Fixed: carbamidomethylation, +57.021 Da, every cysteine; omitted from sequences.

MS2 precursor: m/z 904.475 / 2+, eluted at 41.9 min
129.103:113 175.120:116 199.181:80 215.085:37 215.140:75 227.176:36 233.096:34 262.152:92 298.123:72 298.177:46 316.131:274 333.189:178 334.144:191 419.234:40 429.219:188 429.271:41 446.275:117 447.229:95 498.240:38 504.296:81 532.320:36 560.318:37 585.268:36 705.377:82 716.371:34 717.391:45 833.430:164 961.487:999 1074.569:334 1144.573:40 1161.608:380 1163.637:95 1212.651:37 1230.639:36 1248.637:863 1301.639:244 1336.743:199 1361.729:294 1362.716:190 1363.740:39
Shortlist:
  MTTLLSSLGAQCVIASR [very strong]
Modifications: only the fixed ones | Calculated monoisotopic mass: 1806.9332 Da | Bonds covered: 13 of 16 | From protein: 2,4-dienoyl-CoA reductase [(3E)-enoyl-CoA-producing], mitochondrial (DECR1, Q16698) | Location: 75-91 | Protein's organism: Homo sapiens | Stretches of unproven order: M1-T2, G9-A10, C12-V13
What each peak is: 175.120 y1+ | 262.152 y2+ | 333.189 y3+ | 446.275 y4+ | 705.377 y6+ | 833.430 y7+ | 961.487 y9+ | 1074.569 y10+ | 1161.608 y11+ | 1248.637 y12+ | 1361.729 y13+ | 233.096 b2+ | 334.144 b3+ | 447.229 b4+ | 560.318 b5+ | 1144.573 y11-NH3+ | 1230.639 y12-H2O+ | 215.085 b2-H2O+ | 316.131 b3-H2O+ | 429.219 b4-H2O+ | 716.371 b7-H2O+ | 419.234 a4+ | 532.320 a5+ | 199.181 internal LL-CO | 215.140 internal TL | 227.176 internal LL | 429.271 internal TTLL

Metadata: The sample was prepared from Homo sapiens. Conditions of this sample: run type: fraction series; strain: Hep3B; material: cells; health: hepatocellular carcinoma; method: Q Exactive, data-dependent LC-MS/MS; fraction: fraction 20. Acquired with HCD fragmentation.